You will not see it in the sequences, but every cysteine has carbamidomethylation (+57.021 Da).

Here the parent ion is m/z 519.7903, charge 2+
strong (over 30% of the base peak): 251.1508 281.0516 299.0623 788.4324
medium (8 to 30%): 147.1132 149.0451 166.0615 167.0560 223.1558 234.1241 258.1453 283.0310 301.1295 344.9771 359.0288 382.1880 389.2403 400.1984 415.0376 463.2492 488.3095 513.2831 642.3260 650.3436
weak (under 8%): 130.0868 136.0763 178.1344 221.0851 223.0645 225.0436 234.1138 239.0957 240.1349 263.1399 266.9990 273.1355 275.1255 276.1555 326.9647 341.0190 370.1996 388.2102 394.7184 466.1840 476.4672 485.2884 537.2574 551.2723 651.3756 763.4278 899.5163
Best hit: IHHYVIEK (very high)
Formula: C49H75N13O12 | Explained intensity: 37% | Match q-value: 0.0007 | Protein match: Titin (Ttn, A2ASS6) | Protein positions: 30269-30276 | Species: Mus musculus | Order not fixed by the main ion series: none
Fragment ions: y1-NH3 130.0868; Y immonium 136.0763; y1 147.1132; a2 223.1558; b2 251.1508; y2-H2O 258.1453; y2 276.1555; b3-H2O 370.1996; b3 388.2102; y3 389.2403; y6(2+) 394.7184; int. HYV 400.1984; y7(2+) 463.2492; y4 488.3095; int. HYVI 513.2831; int. HHYV 537.2574; b4 551.2723; b5 650.3436; y5 651.3756; b6 763.4278; y6 788.4324

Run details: Sample origin: Mus musculus. Sample conditions: material: soleus muscle fiber sarcoplasm, laser-microdissected; extract: tryptic digest. Peptides were produced with trypsin as the protease. Instrument of acquisition: Q Exactive.